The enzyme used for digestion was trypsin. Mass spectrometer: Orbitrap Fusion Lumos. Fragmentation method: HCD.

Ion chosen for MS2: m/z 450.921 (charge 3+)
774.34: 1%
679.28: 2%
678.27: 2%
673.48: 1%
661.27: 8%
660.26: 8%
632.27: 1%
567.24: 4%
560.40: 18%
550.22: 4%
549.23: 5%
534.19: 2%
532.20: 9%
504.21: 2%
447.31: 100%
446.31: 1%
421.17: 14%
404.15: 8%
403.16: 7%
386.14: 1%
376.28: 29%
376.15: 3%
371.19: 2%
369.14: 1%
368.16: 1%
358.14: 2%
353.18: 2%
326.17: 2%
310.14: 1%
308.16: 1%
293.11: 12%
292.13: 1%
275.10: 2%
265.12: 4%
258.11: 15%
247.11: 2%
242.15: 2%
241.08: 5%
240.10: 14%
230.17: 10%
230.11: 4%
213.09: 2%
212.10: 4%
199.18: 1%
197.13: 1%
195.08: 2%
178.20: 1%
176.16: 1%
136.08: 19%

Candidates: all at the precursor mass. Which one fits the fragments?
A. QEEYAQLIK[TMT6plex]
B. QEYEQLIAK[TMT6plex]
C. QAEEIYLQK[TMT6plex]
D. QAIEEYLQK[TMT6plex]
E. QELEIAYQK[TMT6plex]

B; QEYEQLIAK[TMT6plex].

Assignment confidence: 0.99
Interpreted peaks:
136.08 Imm-Y
230.11 a2
230.17 whole tag
240.10 b2-H2O
241.08 b2-NH3
242.15 QL internal
258.11 b2
265.12 EY-CO internal
275.10 EY-H2O internal
293.11 EY internal
353.18 EQL-H2O internal
371.19 EQL internal
376.28 y1
403.16 b3-H2O
404.15 b3-NH3
421.17 b3
447.31 y2
532.20 b4-H2O
550.22 b4
560.40 y3
660.26 b5-H2O
673.48 y4
678.27 b5